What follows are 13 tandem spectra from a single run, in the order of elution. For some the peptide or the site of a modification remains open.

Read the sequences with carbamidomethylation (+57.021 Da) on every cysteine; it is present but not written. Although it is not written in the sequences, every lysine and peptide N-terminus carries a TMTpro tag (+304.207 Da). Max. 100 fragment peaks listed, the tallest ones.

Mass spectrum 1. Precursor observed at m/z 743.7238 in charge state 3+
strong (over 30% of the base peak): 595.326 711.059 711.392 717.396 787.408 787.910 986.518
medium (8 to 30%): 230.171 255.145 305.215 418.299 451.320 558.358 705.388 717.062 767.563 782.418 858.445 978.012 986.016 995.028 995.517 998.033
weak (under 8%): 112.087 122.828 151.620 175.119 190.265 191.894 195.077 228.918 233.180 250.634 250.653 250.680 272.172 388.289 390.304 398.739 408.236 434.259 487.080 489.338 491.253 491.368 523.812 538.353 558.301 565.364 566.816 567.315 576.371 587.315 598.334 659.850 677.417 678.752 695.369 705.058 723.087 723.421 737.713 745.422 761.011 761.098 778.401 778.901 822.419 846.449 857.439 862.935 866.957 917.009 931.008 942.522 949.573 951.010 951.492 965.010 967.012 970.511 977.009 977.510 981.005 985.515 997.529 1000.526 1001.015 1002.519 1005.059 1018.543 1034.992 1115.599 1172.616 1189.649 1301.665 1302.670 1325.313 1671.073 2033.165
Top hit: LAS[+79.9663]PSAEGPPRPSPGTAPR (prob. 90%); LASPS[+79.9663]AEGPPRPSPGTAPR (prob. 10%)
Positional isomers that this scan does not fully resolve.
Chemical formula: C87[13C]7H155N26[15N]2O32P | Calculated monoisotopic mass: 2228.1275 Da | Backbone bonds with an ion: 11 of 18 | Cleavage: one end was not made by the enzyme
What each peak is for the first candidate:
parent-H3PO4+++ isotope: 711.392
y(16)++ isotope: 787.910
parent-H3PO4+++: 711.059
y(16)++: 787.408
y(12)++: 595.326
b(3)-H3PO4: 558.358
y(8): 782.418
y(2)-NH3: 255.145
intact tag: 305.215
b(1): 418.299
a(1): 390.304
b(2): 489.338
y(18)-H3PO4++: 857.439
y(2): 272.172
y(10)-NH3: 1018.543
imm. R-NH3: 112.087
y(11)-NH3: 1115.599
y(1): 175.119
b(7)-H3PO4: 942.522
y(11)-NH3++: 558.301
y(16)-NH3++: 778.901
y(11)++ isotope: 567.315
y(11)++: 566.816
y(12)-NH3: 1172.616
y(14)++: 695.369
y(6): 598.334
b(5)-H2O: 822.419
y(12): 1189.649
y(16)-H2O++: 778.401
parent-H2O+++: 737.713
y(13)-NH3 isotope: 1302.670
internal GPPR: 408.236
y(13)-NH3: 1301.665
y(13)++: 659.850

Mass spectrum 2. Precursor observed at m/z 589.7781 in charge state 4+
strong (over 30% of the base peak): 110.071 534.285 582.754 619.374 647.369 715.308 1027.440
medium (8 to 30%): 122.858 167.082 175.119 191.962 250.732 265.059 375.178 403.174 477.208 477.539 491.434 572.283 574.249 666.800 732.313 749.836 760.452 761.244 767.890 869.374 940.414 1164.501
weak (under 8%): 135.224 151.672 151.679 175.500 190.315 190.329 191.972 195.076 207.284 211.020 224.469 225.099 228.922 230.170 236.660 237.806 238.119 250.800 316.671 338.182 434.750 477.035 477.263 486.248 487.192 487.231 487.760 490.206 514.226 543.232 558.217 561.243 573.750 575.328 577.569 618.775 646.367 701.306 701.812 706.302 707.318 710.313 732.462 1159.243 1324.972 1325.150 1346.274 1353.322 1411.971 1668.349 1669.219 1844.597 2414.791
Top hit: GN[+0.9840]GLIPS[+79.9663]PAHSAHCSFYR (prob. 90%)
Chemical formula: C94[13C]7H152N27[15N]2O32PS | Calculated monoisotopic mass: 2355.0792 Da | Backbone bonds with an ion: 13 of 17
What each peak is:
b(4): 647.369
b(3): 534.285
a(4): 619.374
imm. H: 110.071
y(9)++: 582.754
y(8): 1027.440
b(5): 760.452
y(5): 732.313
y(6): 869.374
y(11)++: 666.800
y(7): 940.414
y(13)-H3PO4++: 749.836
y(4): 572.283
y(9): 1164.501
internal PS[+79.9663]: 265.059
y(1): 175.119
b(2): 477.263
internal HS: 225.099
y(8)++: 514.226
y(12)-H3PO4++: 701.306
y(12)-H3PO4++ isotope: 701.812
a(5): 732.462
y(9)-H2O++: 573.750
y(2): 338.182

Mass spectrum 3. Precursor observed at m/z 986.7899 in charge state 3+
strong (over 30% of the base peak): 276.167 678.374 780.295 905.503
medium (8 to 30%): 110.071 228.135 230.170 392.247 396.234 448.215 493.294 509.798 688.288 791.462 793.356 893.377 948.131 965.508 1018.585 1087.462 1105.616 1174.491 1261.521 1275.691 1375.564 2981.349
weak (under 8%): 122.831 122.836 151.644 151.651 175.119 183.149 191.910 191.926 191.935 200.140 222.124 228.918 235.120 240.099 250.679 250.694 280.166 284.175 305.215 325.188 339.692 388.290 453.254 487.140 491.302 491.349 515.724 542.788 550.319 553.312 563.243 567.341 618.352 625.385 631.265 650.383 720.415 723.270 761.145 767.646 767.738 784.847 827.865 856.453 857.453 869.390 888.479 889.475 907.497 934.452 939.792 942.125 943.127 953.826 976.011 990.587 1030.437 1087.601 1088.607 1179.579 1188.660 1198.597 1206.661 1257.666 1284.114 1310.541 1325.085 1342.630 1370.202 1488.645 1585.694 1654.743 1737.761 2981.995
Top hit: STGQLNLSTS[+79.9663]PINSSGHLGCN[+0.9840]GDTR (prob. 90%)
Chemical formula: C110[13C]7H194N35[15N]2O48PS | Calculated monoisotopic mass: 2957.3511 Da | Backbone bonds with an ion: 23 of 24
What each peak is:
y(2): 276.167
y(7): 780.295
b(4): 678.374
b(6): 905.503
b(8): 1105.616
b(7): 1018.585
y(4): 448.215
y(8): 893.377
b(5): 791.462
y(13): 1375.564
imm. H: 110.071
y(12): 1261.521
y(15)++: 793.356
b(10)-H3PO4: 1275.691
b(1): 392.247
internal LN: 228.135
y(10): 1087.462
y(11): 1174.491
b(2): 493.294
y(13)++: 688.288
intact tag: 305.215
y(9): 1030.437
y(15): 1585.694
b(3): 550.319
y(5): 563.243
y(9)++: 515.724
y(12)++: 631.265
y(1): 175.119
a(7): 990.587
b(6)-NH3: 888.479
y(15)-NH3++: 784.847
b(8)-H2O isotope: 1088.607
y(14): 1488.645
y(6): 723.270
a(4): 650.383
internal PIN: 325.188
b(9): 1206.661
b(9)-H2O: 1188.660
b(8)-H2O: 1087.601
y(16)-H3PO4++: 827.865
internal LN-CO: 200.140

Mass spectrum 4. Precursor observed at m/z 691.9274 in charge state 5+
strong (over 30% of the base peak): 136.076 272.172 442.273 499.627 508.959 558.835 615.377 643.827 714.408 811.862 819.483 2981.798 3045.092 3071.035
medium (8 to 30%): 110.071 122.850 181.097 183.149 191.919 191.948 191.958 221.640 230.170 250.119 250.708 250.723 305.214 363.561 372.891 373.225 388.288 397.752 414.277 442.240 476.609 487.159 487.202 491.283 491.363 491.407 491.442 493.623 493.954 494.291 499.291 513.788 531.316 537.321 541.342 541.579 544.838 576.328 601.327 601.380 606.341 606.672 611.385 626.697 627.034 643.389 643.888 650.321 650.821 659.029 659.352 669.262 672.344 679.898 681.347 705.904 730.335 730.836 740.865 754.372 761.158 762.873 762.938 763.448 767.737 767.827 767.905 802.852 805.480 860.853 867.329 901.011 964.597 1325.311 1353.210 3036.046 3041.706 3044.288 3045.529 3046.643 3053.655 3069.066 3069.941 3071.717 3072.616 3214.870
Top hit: HVPRPPQLES[+79.9663]PIYCKS[+79.9663]EETS[+79.9663]PR (prob. 90%); HVPRPPQLES[+79.9663]PIYCKS[+79.9663]EET[+79.9663]SPR (prob. 10%)
Positional isomers that this scan does not fully resolve.
Chemical formula: C129[13C]14H232N35[15N]4O51P3S | Calculated monoisotopic mass: 3454.6044 Da | Backbone bonds with an ion: 9 of 21
What each peak is for the first candidate:
y(2): 272.172
b(10)-H3PO4++: 714.408
imm. Y: 136.076
b(1): 442.273
b(8)++: 615.377
b(7)++: 558.835
b(12)-H3PO4++: 819.483
y(10)-H3PO4++: 811.862
intact tag: 305.214
b(11)-H3PO4++: 762.938
b(13)-H3PO4++: 901.011
b(9)++: 679.898
b(2): 541.342
b(4)++: 397.752
y(9)-H3PO4++ isotope: 730.836
imm. H: 110.071
b(1)++: 221.640
y(7)-H3PO4: 867.329
y(8)-H3PO4++: 650.321
y(10)++: 860.853
y(9)-H3PO4++: 730.335
b(7)+++ isotope: 373.225
b(7)+++: 372.891
internal PRPPQ: 576.328
y(4)-H3PO4: 442.240
a(1): 414.277
y(5): 669.262

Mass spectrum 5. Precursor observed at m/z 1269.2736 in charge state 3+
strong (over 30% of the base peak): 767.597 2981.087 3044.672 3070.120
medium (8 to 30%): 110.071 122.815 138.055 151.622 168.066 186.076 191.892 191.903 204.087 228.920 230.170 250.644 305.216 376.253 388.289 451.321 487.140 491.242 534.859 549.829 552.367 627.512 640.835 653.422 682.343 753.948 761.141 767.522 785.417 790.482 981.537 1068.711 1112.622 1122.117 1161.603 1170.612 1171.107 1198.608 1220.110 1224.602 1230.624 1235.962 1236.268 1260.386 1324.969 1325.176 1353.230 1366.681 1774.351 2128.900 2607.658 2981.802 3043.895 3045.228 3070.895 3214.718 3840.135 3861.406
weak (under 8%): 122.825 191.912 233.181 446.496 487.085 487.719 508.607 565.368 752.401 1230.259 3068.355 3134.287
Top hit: ALFKPPEDSQDDESDS[+79.9663]DAEEEQTTK at M+2 (prob. 35%); ALFKPPEDSQDDES[+79.9663]DSDAEEEQTTK at M+2 (prob. 30%); ALFKPPEDS[+79.9663]QDDESDSDAEEEQTTK at M+2 (prob. 20%)
Positional isomers that this scan does not fully resolve.
What each peak is for the first candidate:
y(1): 451.321
b(4)++: 534.859
intact tag: 305.216
b(4): 1068.711
b(8)++: 753.948
b(1): 376.253
parent-H3PO4+++: 1235.962
y(2): 552.367
y(3): 653.422

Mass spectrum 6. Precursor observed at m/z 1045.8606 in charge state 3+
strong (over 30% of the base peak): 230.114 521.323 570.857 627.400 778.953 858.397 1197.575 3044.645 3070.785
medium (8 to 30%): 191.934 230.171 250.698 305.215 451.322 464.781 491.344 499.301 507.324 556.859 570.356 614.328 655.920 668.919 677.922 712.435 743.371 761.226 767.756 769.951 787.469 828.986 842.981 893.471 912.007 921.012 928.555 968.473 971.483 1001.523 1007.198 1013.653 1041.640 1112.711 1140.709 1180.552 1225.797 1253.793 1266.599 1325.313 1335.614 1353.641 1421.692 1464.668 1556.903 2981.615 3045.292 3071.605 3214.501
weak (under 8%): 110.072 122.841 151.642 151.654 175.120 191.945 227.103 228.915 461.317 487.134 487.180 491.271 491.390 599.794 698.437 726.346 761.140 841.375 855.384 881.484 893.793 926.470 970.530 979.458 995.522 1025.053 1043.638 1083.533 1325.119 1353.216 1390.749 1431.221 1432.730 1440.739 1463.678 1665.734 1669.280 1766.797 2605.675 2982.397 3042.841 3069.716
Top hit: RPTPATLVLTSDQSS[+79.9663]PEIDEDRIPN (prob. 95%)
Chemical formula: C124[13C]7H217N34[15N]2O50P | Calculated monoisotopic mass: 3134.5457 Da | Backbone bonds with an ion: 15 of 24 | Cleavage: one end was not made by the enzyme
What each peak is:
b(8)++: 570.857
b(9)++: 627.400
b(7)++: 521.323
y(10): 1197.575
b(12)++: 778.953
y(2): 230.114
y(7): 858.397
b(8): 1140.709
b(10)++: 677.922
y(6): 743.371
b(13)++: 842.981
b(15)-H3PO4++: 921.012
y(8): 971.483
b(6)++: 464.781
y(4): 499.301
b(7): 1041.640
b(12): 1556.903
y(11)-H3PO4: 1266.599
y(5): 614.328
y(10)-NH3: 1180.552
a(8): 1112.711
b(11)-H2O++: 712.435
b(9): 1253.793
b(10)-H2O++: 668.919
y(12)-H3PO4: 1353.641
b(12)-H2O++: 769.951
intact tag: 305.215
b(6): 928.555
a(9): 1225.797
b(1): 461.317
internal PE: 227.103
y(7)-NH3: 841.375
y(6)-NH3: 726.346

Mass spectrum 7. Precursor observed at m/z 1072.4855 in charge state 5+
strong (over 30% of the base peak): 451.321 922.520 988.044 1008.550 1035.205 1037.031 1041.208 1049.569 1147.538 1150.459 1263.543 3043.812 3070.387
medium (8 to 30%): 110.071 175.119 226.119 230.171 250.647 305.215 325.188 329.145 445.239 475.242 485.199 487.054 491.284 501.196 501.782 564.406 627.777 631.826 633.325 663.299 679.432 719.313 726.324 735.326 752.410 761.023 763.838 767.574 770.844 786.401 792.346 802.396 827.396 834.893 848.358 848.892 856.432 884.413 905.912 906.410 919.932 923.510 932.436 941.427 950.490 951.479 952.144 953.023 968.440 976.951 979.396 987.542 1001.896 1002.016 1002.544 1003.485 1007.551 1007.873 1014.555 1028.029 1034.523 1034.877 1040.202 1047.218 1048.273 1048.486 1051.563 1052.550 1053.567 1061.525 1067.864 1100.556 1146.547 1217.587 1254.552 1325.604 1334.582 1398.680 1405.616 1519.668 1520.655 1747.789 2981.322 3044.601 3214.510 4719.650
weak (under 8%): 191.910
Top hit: SSSSVHLMEPQT[+79.9663]T[+79.9663]VVHNATDGIKGS[+79.9663]TESCNTTTEDEDLK (prob. 10%); SSSSVHLMEPQT[+79.9663]T[+79.9663]VVHNATDGIKGSTES[+79.9663]CNTTTEDEDLK (prob. 10%); SSSSVHLMEPQT[+79.9663]T[+79.9663]VVHNAT[+79.9663]DGIKGSTESCNTTTEDEDLK (prob. 10%); SSSSVHLMEPQT[+79.9663]T[+79.9663]VVHNATDGIKGST[+79.9663]ESCNTTTEDEDLK (prob. 5%)
Positional isomers that this scan does not fully resolve.
What each peak is for the first candidate:
y(1): 451.321
b(6)++: 445.239
imm. H: 110.071
b(5): 752.410
b(7): 1002.544
b(7)++: 501.782
y(2): 564.406
y(6)-H2O: 1034.523
b(9)++: 631.826
y(5): 923.510
y(6): 1052.550
intact tag: 305.215
b(12)++: 834.893
y(3): 679.432

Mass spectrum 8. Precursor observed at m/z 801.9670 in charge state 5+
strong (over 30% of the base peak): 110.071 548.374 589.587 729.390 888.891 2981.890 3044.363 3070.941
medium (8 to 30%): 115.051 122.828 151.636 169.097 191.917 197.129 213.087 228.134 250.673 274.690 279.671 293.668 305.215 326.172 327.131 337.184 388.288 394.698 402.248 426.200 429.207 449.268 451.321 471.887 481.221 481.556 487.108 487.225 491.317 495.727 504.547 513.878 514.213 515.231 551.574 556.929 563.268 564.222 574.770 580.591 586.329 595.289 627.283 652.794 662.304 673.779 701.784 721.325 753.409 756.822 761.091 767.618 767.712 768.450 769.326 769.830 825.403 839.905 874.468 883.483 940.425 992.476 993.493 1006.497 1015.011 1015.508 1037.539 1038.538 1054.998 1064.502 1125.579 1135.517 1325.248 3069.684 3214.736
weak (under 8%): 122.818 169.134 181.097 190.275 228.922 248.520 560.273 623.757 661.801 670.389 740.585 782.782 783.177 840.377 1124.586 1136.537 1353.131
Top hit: SGHSDS[+79.9663]N[+0.9840]GFAGHINLPDLVQQSHSPAGT[+79.9663]PTEGLGR (prob. 90%)
Chemical formula: C157[13C]7H256N48[15N]2O63P2 | Calculated monoisotopic mass: 4004.8016 Da | Backbone bonds with an ion: 13 of 34
What each peak is:
imm. H: 110.071
y(7): 729.390
b(14)+++: 589.587
y(20)-H3PO4++ isotope: 1015.508
b(11)-H3PO4++: 652.794
b(2): 449.268
b(12)+++ isotope: 514.213
b(11)++: 701.784
y(20)-H3PO4++: 1015.011
y(11)-H3PO4 isotope: 1038.538
y(4): 402.248
internal LPD: 326.172
y(11)-H3PO4: 1037.539
b(15)+++: 627.283
b(3): 586.329
b(12)-H3PO4++: 721.325
internal GLG: 228.134
b(4)++: 337.184
b(12)+++: 513.878
b(3)++: 293.668
b(5)++: 394.698
y(11): 1135.517
b(6)-H3PO4++: 429.207
b(15)++: 940.425
b(8)-H3PO4++: 515.231
intact tag: 305.215
b(13)+++: 551.574
b(8)++: 564.222
y(20)-H2O++: 1054.998

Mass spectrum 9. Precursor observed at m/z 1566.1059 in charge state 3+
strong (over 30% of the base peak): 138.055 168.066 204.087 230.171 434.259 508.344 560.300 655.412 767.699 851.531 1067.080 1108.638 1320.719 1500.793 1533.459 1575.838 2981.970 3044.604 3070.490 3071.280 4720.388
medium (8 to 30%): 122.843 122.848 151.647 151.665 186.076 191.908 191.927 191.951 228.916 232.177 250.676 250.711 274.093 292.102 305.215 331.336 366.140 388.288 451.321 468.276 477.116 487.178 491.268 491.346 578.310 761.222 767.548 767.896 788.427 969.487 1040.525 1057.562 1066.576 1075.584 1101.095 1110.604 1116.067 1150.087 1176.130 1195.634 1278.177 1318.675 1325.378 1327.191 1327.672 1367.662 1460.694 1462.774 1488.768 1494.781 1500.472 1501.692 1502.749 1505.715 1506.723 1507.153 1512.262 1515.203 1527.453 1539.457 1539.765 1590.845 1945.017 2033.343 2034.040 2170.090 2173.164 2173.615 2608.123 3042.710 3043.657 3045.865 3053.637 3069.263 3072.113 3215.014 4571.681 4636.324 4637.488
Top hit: EGS[+79.9663]PLKEESLAREDS[+79.9663]PLGSPGSQPGTPDEQPVFGK at M+1 (prob. 25%); EGSPLKEESLAREDS[+79.9663]PLGS[+79.9663]PGSQPGTPDEQPVFGK at M+1 (prob. 20%); EGS[+79.9663]PLKEESLAREDSPLGS[+79.9663]PGSQPGTPDEQPVFGK at M+1 (prob. 15%); EGSPLKEES[+79.9663]LAREDS[+79.9663]PLGSPGSQPGTPDEQPVFGK at M+1 (prob. 10%)
Positional isomers that this scan does not fully resolve.
What each peak is for the first candidate:
y(5): 851.531
b(3)-H3PO4: 560.300
y(3): 655.412
y(9): 1320.719
y(2): 508.344
y(12): 1575.838
y(7): 1108.638
b(1): 434.259
b(14)-H3PO4++ isotope: 1067.080
y(1): 451.321
intact tag: 305.215
b(14)-H3PO4++: 1066.576
y(16): 1945.017
y(12)++: 788.427
b(19)-NH3++: 1367.662
b(19)-H3PO4++: 1327.191
y(25)-NH3++: 1460.694

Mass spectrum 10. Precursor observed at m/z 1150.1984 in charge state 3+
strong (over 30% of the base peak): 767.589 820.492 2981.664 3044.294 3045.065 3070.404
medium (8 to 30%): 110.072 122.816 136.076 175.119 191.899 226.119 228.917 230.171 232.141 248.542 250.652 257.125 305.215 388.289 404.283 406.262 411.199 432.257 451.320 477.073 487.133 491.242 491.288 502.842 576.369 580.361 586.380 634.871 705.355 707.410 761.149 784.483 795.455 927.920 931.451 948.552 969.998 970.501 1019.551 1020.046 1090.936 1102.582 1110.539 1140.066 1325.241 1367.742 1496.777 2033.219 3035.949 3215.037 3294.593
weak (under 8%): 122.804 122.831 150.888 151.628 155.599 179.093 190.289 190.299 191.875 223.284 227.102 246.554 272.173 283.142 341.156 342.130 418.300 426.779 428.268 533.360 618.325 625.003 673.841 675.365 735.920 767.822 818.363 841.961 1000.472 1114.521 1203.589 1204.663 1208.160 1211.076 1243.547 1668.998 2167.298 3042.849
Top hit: VATMLQQQYEPQGQAEDQS[+79.9663]PESGESLGR at M+1 (prob. 85%); VATMLQQQYEPQGQ[+0.9840]AEDQS[+79.9663]PESGESLGR (prob. 5%); VATMLQQQYEPQ[+0.9840]GQAEDQS[+79.9663]PESGESLGR (prob. 5%)
Deamidation and a 13C precursor both add about 1 Da.
Chemical formula: C134[13C]7H225N38[15N]2O56PS | Calculated monoisotopic mass: 3446.5622 Da | Backbone bonds with an ion: 14 of 27
What each peak is for the first candidate:
y(27): 3044.294
b(5): 820.492
b(6): 948.552
y(9): 931.451
b(4): 707.410
intact tag: 305.215
b(10): 1496.777
y(2): 232.141
internal PQGQ: 411.199
y(4): 432.257
b(3): 576.369
imm. Y: 136.076
b(1): 404.283
internal GQA: 257.125
y(1): 175.119
y(7): 705.355
b(9): 1367.742
b(8): 1204.663
y(6): 618.325
y(10)-H3PO4: 1000.472
y(12)-H3PO4: 1243.547
internal PQG: 283.142

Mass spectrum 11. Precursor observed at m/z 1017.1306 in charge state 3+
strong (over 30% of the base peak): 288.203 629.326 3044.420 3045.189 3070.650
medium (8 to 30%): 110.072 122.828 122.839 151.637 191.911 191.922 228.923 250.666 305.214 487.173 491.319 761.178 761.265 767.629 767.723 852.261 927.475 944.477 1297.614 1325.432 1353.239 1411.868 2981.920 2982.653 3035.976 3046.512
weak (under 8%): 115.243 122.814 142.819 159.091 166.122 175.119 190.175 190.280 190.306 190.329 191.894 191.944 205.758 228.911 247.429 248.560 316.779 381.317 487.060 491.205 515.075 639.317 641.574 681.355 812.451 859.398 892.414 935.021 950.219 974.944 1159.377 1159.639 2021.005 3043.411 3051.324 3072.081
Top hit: SGSYLN[+0.9840]SSINS[+79.9663]AWSEHSLDPEDIR (prob. 50%); SGSYLNS[+79.9663]SINSAWSEHSLDPEDIR at M+1 (prob. 10%); S[+79.9663]GSYLNSSINSAWSEHSLDPEDIR at M+1 (prob. 10%); SGS[+79.9663]YLNSSINSAWSEHSLDPEDIR at M+1 (prob. 5%)
What each peak is for the first candidate:
y(5): 629.326
y(2): 288.203
y(11): 1297.614
intact tag: 305.214
y(8): 944.477
b(6): 927.475
imm. H: 110.072
imm. W: 159.091
b(5): 812.451
y(1): 175.119
b(4)-H2O: 681.355
y(16)++: 974.944

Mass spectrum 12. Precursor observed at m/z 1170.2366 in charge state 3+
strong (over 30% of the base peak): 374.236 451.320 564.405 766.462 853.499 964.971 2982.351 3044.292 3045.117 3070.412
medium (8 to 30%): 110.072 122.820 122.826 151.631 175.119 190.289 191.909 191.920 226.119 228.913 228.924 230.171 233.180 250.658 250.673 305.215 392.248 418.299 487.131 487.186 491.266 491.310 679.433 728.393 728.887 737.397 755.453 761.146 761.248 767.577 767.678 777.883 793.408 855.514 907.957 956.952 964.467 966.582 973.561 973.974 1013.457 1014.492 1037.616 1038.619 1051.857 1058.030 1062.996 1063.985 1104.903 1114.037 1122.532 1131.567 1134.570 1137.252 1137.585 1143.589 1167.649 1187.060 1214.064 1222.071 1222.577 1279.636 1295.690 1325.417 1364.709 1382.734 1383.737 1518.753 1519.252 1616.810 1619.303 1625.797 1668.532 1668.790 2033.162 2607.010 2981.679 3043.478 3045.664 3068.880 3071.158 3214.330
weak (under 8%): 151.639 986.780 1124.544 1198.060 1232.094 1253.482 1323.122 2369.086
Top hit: S[+79.9663]PQ[+0.9840]RPFPMIDENNDVSEEALSSDIK at M+1 (prob. 30%); S[+79.9663]PQRPFPMIDEN[+0.9840]NDVSEEALSSDIK at M+1 (prob. 30%); S[+79.9663]PQRPFPMIDENN[+0.9840]DVSEEALSSDIK at M+1 (prob. 25%)
What each peak is for the first candidate:
y(1): 451.320
y(5): 853.499
y(2): 564.405
b(14)-H3PO4++: 964.971
y(4): 766.462
parent-H3PO4+++ isotope: 1137.585
y(24)++ isotope: 1519.252
intact tag: 305.215
y(3): 679.433
b(18)-H3PO4++: 1187.060
y(6): 966.582
y(7) isotope: 1038.619
b(19)-H3PO4++: 1222.577
y(7): 1037.616
b(15)-H3PO4++: 1014.492
y(10) isotope: 1383.737
y(9): 1295.690
y(10): 1382.734
parent-H3PO4+++: 1137.252
b(10)-H3PO4++: 728.887
b(17)-H3PO4++: 1122.532
y(24)++: 1518.753
b(11)-H3PO4++: 793.408

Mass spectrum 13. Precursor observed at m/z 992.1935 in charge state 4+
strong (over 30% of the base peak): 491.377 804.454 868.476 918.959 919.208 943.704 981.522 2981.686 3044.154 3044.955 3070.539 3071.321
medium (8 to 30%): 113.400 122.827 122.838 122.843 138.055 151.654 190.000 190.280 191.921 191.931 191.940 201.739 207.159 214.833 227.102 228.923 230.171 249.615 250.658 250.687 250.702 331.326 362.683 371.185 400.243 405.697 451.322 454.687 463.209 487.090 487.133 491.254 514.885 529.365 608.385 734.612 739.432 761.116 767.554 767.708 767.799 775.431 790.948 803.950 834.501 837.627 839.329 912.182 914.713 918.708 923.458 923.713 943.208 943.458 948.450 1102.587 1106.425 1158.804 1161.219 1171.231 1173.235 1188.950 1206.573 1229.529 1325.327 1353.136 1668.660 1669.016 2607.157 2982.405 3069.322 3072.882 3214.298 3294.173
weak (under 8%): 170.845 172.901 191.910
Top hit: KTTLYFDEEPELEMES[+79.9663]LTDS[+79.9663]PEDRS[+79.9663]R (prob. 45%); KTTLYFDEEPELEMESLT[+79.9663]DS[+79.9663]PEDRS[+79.9663]R (prob. 35%)
Positional isomers that this scan does not fully resolve.
What each peak is for the first candidate:
b(9)++: 868.476
b(11)++: 981.522
b(5)++: 608.385
b(7)++: 739.432
b(13)++: 1102.587
y(6)-H3PO4++: 371.185
b(8)++: 803.950
y(3)++: 249.615
y(7)-H3PO4++: 454.687
y(3)-H3PO4: 400.243

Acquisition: Sample: Mus musculus. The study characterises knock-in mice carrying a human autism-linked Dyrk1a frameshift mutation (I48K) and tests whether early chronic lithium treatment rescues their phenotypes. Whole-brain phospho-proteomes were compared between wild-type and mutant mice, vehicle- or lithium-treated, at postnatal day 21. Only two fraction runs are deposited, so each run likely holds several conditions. Protease for the digest: trypsin. The spectra come from Orbitrap Fusion, and fragmentation was by HCD.